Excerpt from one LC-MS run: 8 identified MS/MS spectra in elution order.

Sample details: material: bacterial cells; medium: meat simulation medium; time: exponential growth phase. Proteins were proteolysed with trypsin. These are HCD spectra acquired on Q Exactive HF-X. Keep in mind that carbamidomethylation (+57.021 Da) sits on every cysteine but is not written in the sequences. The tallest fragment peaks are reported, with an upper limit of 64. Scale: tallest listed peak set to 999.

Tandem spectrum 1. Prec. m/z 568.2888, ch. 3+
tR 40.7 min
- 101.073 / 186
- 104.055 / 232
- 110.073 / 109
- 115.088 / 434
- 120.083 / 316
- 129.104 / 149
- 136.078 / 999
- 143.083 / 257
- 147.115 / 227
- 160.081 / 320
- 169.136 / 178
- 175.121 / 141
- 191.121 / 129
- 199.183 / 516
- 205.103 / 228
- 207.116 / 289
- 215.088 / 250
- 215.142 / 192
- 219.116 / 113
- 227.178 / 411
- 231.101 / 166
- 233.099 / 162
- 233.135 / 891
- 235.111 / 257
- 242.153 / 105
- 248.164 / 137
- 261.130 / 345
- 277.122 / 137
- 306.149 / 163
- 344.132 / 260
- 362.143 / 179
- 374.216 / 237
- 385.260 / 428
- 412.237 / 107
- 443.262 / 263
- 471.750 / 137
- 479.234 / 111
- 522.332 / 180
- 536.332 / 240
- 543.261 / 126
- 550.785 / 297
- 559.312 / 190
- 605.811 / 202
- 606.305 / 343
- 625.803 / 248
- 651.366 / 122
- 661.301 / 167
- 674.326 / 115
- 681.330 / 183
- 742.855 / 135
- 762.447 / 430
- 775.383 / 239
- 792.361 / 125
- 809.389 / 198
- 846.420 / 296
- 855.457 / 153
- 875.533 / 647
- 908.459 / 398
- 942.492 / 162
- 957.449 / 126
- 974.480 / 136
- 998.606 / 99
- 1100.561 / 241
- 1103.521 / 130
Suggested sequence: MTELQGTSGFEHPIR
Conf.: 99%
Molecular formula: C73H115N21O24S
Error: +17.7 ppm
Matched intensity: 26%
Cleavages seen: 8 of 14
Protein match: Glutamyl aminopeptidase (pepA, A0AAW9KAD4)
Location: 12-26
Marked peaks: 175.121 -> y1 | 385.260 -> y3 | 651.366 -> y5 | 855.457 -> y7 | 942.492 -> y8 | 471.750 -> y8 2+ | 1100.561 -> y10 | 550.785 -> y10 2+ | 233.099 -> b2 | 362.143 -> b3 | 605.811 -> y11-H2O 2+ | 606.305 -> y11-NH3 2+ | 215.088 -> b2-H2O | 344.132 -> b3-H2O | 205.103 -> a2 | 101.073 -> Q immonium | 104.055 -> M immonium | 110.073 -> H immonium | 120.083 -> F immonium

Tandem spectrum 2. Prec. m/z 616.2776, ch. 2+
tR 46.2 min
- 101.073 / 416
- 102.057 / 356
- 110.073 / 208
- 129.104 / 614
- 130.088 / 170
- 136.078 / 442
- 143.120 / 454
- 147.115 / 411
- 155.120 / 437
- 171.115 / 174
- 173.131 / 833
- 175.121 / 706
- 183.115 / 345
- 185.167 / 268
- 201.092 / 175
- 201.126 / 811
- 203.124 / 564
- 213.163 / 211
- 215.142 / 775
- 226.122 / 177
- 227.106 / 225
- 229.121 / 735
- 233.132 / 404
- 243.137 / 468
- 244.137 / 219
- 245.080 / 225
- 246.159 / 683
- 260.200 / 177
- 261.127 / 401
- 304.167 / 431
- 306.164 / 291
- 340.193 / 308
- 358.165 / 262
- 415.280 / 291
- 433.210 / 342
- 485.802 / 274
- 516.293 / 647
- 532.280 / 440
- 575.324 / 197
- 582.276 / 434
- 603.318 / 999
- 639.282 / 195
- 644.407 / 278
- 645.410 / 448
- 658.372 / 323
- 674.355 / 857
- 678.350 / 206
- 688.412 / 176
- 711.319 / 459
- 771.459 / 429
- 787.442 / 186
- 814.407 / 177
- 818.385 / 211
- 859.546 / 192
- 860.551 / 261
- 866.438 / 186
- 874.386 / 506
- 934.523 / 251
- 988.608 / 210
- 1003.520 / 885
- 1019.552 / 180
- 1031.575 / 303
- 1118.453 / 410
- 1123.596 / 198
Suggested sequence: LDEYEFEMR
Conf.: 99%
Molecular formula: C54H78N12O19S
Error: +14.6 ppm
Matched intensity: 22%
Cleavages seen: 7 of 8
Protein match: Septation ring formation regulator EzrA (ezrA, A0AAW9JUH8)
Location: 421-429
Marked peaks: 175.121 -> y1 | 306.164 -> y2 | 582.276 -> y4 | 711.319 -> y5 | 874.386 -> y6 | 1118.453 -> y8 | 229.121 -> b2 | 358.165 -> b3 | 201.126 -> a2 | 102.057 -> E immonium | 136.078 -> Y immonium
Another precursor seems to contribute: ENKDYTILADKEEQIAAVEER, 4+, precursor 616.81. Ions: 304.167 -> y2 | 433.210 -> y3 | 532.280 -> y4 | 603.318 -> y5 | 674.355 -> y6 | 787.442 -> y7

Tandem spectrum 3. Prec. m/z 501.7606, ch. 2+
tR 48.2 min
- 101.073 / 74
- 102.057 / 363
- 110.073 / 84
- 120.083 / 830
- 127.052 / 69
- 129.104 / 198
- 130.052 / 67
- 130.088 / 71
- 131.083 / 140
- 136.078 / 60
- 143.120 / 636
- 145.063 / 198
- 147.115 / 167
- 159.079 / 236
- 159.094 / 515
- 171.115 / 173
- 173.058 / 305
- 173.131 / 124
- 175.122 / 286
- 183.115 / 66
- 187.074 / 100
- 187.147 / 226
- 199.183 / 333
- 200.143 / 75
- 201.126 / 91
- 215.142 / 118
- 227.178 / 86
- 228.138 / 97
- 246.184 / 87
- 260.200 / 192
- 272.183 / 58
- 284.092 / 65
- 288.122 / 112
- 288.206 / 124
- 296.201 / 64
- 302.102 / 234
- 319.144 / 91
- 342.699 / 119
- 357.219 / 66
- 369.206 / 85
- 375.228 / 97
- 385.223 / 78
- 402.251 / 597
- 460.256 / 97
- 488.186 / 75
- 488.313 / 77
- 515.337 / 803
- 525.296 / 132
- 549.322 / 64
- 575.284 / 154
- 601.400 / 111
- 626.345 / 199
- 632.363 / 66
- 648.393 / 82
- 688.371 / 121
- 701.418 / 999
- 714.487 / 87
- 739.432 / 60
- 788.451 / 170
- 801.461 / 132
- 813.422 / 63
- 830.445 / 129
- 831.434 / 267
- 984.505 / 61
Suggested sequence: DGEWINIR
Conf.: 99%
Molecular formula: C44H67N13O14
Error: +13.6 ppm
Matched intensity: 40%
Cleavages seen: 6 of 7
Protein match: Glycoside hydrolase family 38 C-terminal domain-containing protein (RAK27_00150, A0AAW9JTP4)
Location: 809-816
Marked peaks: 175.122 -> y1 | 288.206 -> y2 | 402.251 -> y3 | 515.337 -> y4 | 701.418 -> y5 | 173.058 -> b2 | 302.102 -> b3 | 488.186 -> b4 | 385.223 -> y3-NH3 | 342.699 -> y5-NH3 2+ | 284.092 -> b3-H2O | 145.063 -> a2 | 102.057 -> E immonium | 159.094 -> W immonium
Another precursor seems to contribute: TGELLIEVK, 2+, precursor 501.31. Ions: 147.115 -> y1 | 159.079 -> b2 | 246.184 -> y2 | 288.122 -> b3 | 375.228 -> y3 | 488.313 -> y4 | 601.400 -> y5 | 714.487 -> y6

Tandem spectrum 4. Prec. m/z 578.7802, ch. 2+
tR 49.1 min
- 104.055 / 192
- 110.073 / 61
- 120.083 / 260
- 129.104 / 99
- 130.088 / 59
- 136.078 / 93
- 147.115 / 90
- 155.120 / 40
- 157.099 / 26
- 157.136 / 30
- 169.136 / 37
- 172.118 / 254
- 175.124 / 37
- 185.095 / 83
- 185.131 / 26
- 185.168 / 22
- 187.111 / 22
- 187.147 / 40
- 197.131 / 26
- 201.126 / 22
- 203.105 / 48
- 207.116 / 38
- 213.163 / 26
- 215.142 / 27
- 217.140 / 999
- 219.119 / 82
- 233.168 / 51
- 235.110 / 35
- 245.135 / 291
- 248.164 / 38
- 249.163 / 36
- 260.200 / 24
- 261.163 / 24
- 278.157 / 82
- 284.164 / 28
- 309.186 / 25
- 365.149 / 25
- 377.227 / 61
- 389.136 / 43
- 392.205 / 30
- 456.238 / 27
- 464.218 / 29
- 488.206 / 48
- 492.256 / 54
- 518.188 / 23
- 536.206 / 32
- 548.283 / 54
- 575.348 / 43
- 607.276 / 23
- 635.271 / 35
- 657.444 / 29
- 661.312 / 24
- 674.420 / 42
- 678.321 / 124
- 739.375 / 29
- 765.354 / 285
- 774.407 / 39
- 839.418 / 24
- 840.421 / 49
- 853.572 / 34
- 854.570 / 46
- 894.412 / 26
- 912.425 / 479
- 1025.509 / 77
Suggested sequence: MLFSGEDVMK
Conf.: 99%
Molecular formula: C50H81N11O16S2
Error: +13.3 ppm
Matched intensity: 65%
Cleavages seen: 8 of 9
Protein match: ATP-binding cassette domain-containing protein (RAK27_02555, A0AAW9JV58)
Location: 427-436
Marked peaks: 147.115 -> y1 | 278.157 -> y2 | 377.227 -> y3 | 492.256 -> y4 | 678.321 -> y6 | 765.354 -> y7 | 912.425 -> y8 | 1025.509 -> y9 | 245.135 -> b2 | 392.205 -> b3 | 129.104 -> y1-H2O | 130.088 -> y1-NH3 | 894.412 -> y8-H2O | 217.140 -> a2 | 207.116 -> internal FS-CO | 233.168 -> internal LF-CO | 235.110 -> internal FS | 261.163 -> internal LF | 389.136 -> internal SGED | 104.055 -> M immonium | 120.083 -> F immonium

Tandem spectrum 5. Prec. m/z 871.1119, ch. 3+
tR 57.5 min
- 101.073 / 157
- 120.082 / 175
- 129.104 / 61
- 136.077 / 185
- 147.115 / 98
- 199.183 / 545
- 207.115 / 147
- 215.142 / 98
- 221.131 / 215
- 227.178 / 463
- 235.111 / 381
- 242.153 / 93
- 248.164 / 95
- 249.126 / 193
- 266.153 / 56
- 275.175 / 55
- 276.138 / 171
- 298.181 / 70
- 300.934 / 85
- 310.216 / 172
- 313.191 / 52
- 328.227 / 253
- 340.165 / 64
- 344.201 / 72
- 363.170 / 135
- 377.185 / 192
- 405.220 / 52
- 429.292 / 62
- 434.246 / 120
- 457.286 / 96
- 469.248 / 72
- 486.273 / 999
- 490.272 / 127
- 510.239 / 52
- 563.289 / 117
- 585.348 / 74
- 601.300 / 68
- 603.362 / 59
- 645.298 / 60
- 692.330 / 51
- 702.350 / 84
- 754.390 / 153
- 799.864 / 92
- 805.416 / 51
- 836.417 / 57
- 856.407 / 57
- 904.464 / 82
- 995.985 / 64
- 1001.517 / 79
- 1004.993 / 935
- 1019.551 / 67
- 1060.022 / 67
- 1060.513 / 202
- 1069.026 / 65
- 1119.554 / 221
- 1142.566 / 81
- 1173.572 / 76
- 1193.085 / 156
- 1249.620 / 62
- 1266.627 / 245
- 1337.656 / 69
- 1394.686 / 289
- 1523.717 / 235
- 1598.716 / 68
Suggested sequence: ILTFQPSLIACGHGDWLTDPNQK
Conf.: 90%
Molecular formula: C117H179N31O35S
Error: +9.1 ppm
Matched intensity: 67%
Cleavages seen: 14 of 22
Protein match: MBL fold metallo-hydrolase (RAK27_07620, A0AAW9K4A8)
Location: 198-220
Marked peaks: 147.115 -> y1 | 275.175 -> y2 | 486.273 -> y4 | 601.300 -> y5 | 702.350 -> y6 | 1001.517 -> y8 | 1173.572 -> y10 | 1598.716 -> y14 | 799.864 -> y14 2+ | 856.407 -> y15 2+ | 1004.993 -> y18 2+ | 1069.026 -> y19 2+ | 1142.566 -> y20 2+ | 1193.085 -> y21 2+ | 1249.620 -> y22 2+ | 227.178 -> b2 | 328.227 -> b3 | 603.362 -> b5 | 129.104 -> y1-H2O | 469.248 -> y4-NH3 | 995.985 -> y18-H2O 2+ | 1060.022 -> y19-H2O 2+ | 1060.513 -> y19-NH3 2+ | 310.216 -> b3-H2O | 457.286 -> b4-H2O | 585.348 -> b5-H2O | 199.183 -> a2 | 215.142 -> internal LT | 221.131 -> internal TF-CO | 249.126 -> internal TF | 276.138 -> internal FQ | 298.181 -> internal PSL | 340.165 -> internal PNQ | 377.185 -> internal TFQ | 490.272 -> internal LTFQ | 101.073 -> Q immonium | 120.082 -> F immonium
Another precursor seems to contribute: YAIGAFNTNNLEWTK, 2+, precursor 871.44. Ions: 235.111 -> b2 | 248.164 -> y2 | 405.220 -> b4 | 434.246 -> y3 | 563.289 -> y4 | 904.464 -> y7 | 1119.554 -> y9 | 1266.627 -> y10 | 1337.656 -> y11 | 1394.686 -> y12

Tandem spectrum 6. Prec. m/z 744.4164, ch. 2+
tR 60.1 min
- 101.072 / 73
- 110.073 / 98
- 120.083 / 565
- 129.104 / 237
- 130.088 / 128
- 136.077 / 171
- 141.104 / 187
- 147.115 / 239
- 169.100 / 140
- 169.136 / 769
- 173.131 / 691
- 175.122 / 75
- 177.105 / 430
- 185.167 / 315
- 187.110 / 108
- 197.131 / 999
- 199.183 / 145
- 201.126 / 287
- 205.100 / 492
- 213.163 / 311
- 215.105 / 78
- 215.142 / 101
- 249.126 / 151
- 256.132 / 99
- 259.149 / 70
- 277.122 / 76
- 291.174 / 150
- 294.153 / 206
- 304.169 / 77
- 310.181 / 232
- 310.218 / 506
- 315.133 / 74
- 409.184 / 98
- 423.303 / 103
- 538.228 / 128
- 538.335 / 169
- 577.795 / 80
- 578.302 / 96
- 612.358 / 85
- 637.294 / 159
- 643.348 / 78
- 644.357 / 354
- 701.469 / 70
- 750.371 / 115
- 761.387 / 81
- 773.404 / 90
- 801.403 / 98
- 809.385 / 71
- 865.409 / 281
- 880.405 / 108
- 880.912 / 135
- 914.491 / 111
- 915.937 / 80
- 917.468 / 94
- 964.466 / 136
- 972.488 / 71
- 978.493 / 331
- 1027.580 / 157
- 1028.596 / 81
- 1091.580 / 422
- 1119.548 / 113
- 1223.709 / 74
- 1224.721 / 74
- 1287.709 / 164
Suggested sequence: TVPVILDIVEDM(+15.99)K
Conf.: 99%
Molecular formula: C66H114N14O22S
Error: +15.4 ppm
Matched intensity: 40%
Cleavages seen: 9 of 12
Protein match: 6-phospho-beta-glucosidase (RAK27_07060, A0AAW9JP56)
Location: 125-137
Marked peaks: 147.115 -> y1 | 294.153 -> y2 | 409.184 -> y3 | 538.228 -> y4 | 637.294 -> y5 | 865.409 -> y7 | 978.493 -> y8 | 1091.580 -> y9 | 1287.709 -> y11 | 644.357 -> y11 2+ | 201.126 -> b2 | 129.104 -> y1-H2O | 130.088 -> y1-NH3 | 277.122 -> y2-NH3 | 914.491 -> y8-CH4SO | 1027.580 -> y9-CH4SO | 1223.709 -> y11-CH4SO | 612.358 -> y11-CH4SO 2+ | 173.131 -> a2 | 310.218 -> internal PVI | 423.303 -> internal PVIL | 538.335 -> internal PVILD | 1224.721 -> y11-CH4SO iso1

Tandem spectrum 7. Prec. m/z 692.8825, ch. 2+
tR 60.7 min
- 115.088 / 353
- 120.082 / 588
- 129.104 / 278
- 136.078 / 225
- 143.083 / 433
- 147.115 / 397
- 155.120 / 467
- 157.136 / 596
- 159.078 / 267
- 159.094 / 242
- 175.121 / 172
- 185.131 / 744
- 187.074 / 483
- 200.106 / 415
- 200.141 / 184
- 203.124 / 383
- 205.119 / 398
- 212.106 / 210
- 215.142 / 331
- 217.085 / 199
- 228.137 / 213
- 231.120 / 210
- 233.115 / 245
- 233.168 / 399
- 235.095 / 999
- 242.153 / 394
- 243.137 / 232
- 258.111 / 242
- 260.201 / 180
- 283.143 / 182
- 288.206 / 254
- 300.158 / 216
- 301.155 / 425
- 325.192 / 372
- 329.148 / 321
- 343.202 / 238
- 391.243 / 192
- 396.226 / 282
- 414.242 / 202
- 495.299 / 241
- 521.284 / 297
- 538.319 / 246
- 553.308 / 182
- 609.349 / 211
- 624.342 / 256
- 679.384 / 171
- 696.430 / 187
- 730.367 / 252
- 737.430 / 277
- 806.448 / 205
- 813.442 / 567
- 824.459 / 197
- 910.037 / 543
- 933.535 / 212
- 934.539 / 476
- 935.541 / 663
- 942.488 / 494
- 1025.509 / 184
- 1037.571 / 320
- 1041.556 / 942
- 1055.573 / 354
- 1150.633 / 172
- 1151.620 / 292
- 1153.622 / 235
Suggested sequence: APNLVEISVNLTD
Conf.: 99%
Molecular formula: C60H101N15O22
Error: +18.7 ppm
Matched intensity: 15%
Cleavages seen: 8 of 12
Protein match: DUF1827 family protein (RAK27_07470, A0AAW9K475)
Location: 81-93
Marked peaks: 235.095 -> y2 | 283.143 -> b3 | 396.226 -> b4 | 495.299 -> b5 | 624.342 -> b6 | 737.430 -> b7 | 824.459 -> b8 | 1037.571 -> b10 | 217.085 -> y2-H2O | 806.448 -> b8-H2O
Another precursor seems to contribute: AAGELEGFAFMLK, 2+, precursor 692.36. Ions: 143.083 -> b2 | 147.115 -> y1 | 200.106 -> b3 | 260.201 -> y2 | 329.148 -> b4 | 391.243 -> y3 | 609.349 -> y5 | 813.442 -> y7 | 942.488 -> y8 | 1055.573 -> y9

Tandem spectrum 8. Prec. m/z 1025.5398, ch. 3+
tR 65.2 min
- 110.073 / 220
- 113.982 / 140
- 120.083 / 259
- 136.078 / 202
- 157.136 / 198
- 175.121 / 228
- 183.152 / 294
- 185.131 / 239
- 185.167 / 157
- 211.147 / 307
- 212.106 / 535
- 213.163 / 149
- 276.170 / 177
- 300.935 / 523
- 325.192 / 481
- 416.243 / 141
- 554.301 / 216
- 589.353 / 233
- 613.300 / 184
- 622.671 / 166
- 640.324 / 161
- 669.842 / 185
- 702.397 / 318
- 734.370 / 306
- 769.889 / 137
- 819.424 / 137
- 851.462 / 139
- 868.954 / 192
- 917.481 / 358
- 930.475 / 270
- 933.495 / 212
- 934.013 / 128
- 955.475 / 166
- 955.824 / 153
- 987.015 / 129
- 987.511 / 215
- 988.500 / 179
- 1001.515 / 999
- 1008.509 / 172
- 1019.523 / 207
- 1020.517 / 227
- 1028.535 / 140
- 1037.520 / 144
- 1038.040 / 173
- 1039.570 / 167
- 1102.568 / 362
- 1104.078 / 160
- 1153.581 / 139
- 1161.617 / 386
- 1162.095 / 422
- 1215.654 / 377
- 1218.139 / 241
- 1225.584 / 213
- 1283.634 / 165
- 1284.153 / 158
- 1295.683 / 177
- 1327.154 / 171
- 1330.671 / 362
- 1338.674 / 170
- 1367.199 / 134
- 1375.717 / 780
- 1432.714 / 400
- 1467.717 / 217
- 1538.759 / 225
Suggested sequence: LPNPSMIDEEVIVVAHDLTPSDTAQLNR
Conf.: 99%
Molecular formula: C132H216N36O46S
Error: +19.0 ppm
Matched intensity: 64%
Cleavages seen: 19 of 27
Protein match: Phosphoenolpyruvate-protein phosphotransferase (ptsP, A0AAW9K5H8)
Location: 148-175
Marked peaks: 175.121 -> y1 | 702.397 -> y6 | 1001.515 -> y9 | 1102.568 -> y10 | 1215.654 -> y11 | 1330.671 -> y12 | 1467.717 -> y13 | 734.370 -> y13 2+ | 1538.759 -> y14 | 769.889 -> y14 2+ | 819.424 -> y15 2+ | 868.954 -> y16 2+ | 1039.570 -> y19 2+ | 1104.078 -> y20 2+ | 1161.617 -> y21 2+ | 1218.139 -> y22 2+ | 1283.634 -> y23 2+ | 1327.154 -> y24 2+ | 1375.717 -> y25 2+ | 1432.714 -> y26 2+ | 211.147 -> b2 | 325.192 -> b3 | 640.324 -> b6 | 1225.584 -> b11 | 1338.674 -> b12 | 930.475 -> b17 2+ | 987.015 -> b18 2+ | 1037.520 -> b19 2+ | 1367.199 -> y25-NH3 2+ | 1028.535 -> b19-H2O 2+ | 183.152 -> a2 | 1019.523 -> p-H2O 3+ | 185.167 -> internal VI-CO | 212.106 -> internal PN | 213.163 -> internal VI | 110.073 -> H immonium | 987.511 -> b18 2+ iso1